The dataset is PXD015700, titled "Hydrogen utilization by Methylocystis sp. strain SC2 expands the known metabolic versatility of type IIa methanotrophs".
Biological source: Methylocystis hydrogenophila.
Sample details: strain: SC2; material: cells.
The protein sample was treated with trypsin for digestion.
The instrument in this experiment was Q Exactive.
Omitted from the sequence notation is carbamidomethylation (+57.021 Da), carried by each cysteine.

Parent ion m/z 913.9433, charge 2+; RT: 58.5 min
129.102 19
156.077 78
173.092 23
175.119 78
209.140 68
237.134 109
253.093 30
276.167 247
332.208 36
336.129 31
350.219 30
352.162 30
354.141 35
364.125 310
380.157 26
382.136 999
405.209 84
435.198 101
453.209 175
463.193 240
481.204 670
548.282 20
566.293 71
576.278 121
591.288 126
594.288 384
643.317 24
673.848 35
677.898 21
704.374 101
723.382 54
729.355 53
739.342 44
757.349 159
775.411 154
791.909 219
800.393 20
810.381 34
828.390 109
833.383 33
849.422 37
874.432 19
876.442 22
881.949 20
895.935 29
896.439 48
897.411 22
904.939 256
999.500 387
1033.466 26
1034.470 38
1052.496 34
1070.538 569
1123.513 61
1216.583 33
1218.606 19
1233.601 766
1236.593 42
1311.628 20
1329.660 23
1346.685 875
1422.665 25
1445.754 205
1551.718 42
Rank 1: EDHVLYASHALWETR [almost certain]
Molecular formula: C82H119N23O25
Monoisotopic mass: 1825.8747 Da
Precursor error: -1.5 ppm
Explained intensity: 92%
Bonds covered: 13 of 14
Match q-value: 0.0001
From protein: Antibiotic biosynthesis monooxygenase (EHO51_17270, A0A3G8MAU1)
Position in protein: 47-61
Peak labels: y1 = 175.12, int. HV-28 = 209.14, int. HV = 237.13, int. DH = 253.09, y2 = 276.17, int. HVL = 350.22, int. DHV = 352.16, a3 = 354.14, b3-18 = 364.13, b3 = 382.14, y3 = 405.21, a4 = 453.21, b4-18 = 463.19, b4 = 481.20, a5 = 566.29, b5-18 = 576.28, y4 = 591.29, b5 = 594.29, y11(2+) = 673.85, y5 = 704.37, y12(2+) = 723.38, a6 = 729.36, b6-18 = 739.34, b6 = 757.35, y6 = 775.41, y13(2+) = 791.91, a7 = 800.39, b7-18 = 810.38, b7 = 828.39, y14(2+) = 849.42, b8-18 = 897.41, p-18(2+) = 904.94, y8 = 999.50, b9-18 = 1034.47, y9 = 1070.54, b10 = 1123.51, y10-17 = 1216.58, y10 = 1233.60, b11 = 1236.59, y11-17 = 1329.66, y11 = 1346.69, y12 = 1445.75, b13 = 1551.72